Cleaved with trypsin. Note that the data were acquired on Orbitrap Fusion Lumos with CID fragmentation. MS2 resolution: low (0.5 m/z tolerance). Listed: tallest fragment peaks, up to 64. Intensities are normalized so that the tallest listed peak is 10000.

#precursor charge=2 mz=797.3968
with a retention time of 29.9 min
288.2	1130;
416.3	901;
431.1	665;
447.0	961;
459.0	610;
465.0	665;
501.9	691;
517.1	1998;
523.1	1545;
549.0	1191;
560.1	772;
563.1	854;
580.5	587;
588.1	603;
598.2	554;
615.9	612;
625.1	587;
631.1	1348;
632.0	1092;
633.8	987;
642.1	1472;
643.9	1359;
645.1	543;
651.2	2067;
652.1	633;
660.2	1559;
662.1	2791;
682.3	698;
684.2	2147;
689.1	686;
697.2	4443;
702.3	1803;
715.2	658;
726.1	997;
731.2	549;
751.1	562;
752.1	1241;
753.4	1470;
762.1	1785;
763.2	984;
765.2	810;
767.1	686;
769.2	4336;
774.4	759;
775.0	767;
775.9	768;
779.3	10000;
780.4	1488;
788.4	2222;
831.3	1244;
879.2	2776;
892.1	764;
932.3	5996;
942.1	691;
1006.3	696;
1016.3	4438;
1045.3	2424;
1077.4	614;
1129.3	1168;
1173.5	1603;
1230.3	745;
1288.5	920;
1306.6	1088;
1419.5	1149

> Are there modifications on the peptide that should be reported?
The answer is no.

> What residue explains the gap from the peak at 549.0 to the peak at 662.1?
Gap of 113.1 observed, consistent with residue mass 113.1 for leucine or isoleucine (L/I).

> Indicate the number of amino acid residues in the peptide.
Number of residues: 13.

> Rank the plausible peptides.
1. YEQQLTENATQLR: 99%

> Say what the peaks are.
y8 at 932.3; b5 at 662.1; y9 at 1045.3; precursor-H2O^2 at 788.4; y6-H2O at 684.2; y11^2 at 651.2; y4 at 517.1; y6 at 702.3; y10 at 1173.5; y9^2 at 523.1; y7 at 831.3; b4 at 549.0; b12 at 1419.5; y2 at 288.2; b11 at 1306.6; b6 at 763.2; b8 at 1006.3; b9 at 1077.4; y5 at 588.1

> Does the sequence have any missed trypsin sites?
Missed sites: 0.

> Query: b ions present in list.
b4, b5, b6, b8, b9, b11 and b12.